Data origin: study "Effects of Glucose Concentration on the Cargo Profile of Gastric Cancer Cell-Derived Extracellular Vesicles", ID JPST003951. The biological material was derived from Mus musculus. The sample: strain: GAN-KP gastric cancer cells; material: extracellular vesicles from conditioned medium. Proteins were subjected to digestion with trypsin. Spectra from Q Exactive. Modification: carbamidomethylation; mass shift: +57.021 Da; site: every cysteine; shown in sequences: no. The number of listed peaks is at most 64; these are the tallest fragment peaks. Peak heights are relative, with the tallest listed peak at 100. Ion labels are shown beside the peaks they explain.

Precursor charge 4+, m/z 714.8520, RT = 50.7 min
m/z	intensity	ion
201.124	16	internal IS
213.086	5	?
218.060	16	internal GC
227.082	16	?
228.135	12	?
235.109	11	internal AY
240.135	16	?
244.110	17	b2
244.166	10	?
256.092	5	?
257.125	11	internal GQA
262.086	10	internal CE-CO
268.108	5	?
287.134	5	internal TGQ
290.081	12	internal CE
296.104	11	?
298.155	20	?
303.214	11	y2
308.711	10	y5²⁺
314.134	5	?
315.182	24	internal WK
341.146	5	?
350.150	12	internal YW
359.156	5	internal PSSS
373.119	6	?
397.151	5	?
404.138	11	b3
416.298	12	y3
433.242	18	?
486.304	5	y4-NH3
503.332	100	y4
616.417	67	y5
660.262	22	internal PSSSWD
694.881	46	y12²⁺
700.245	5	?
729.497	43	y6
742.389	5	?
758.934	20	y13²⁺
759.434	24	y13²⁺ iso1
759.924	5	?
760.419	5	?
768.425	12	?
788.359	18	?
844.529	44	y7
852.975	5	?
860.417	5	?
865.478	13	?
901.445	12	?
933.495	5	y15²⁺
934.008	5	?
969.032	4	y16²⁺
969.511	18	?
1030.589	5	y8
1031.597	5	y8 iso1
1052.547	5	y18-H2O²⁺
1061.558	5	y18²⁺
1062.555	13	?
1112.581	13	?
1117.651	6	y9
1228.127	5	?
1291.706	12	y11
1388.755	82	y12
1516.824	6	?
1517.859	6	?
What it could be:
- WGCETTGQAYWKPSSSWDLISLKR | 99%
Formula: C129H190N34O38S; Calculated monoisotopic mass: 2855.3701 Da; Explained intensity: 70%; Backbone bonds with an ion: 16 of 23; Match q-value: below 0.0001; Observed mass: 2855.379 Da; Order not shown by the fragments: W1-G2, E4-T6, G7-Q8, Y10-W11, K23-R24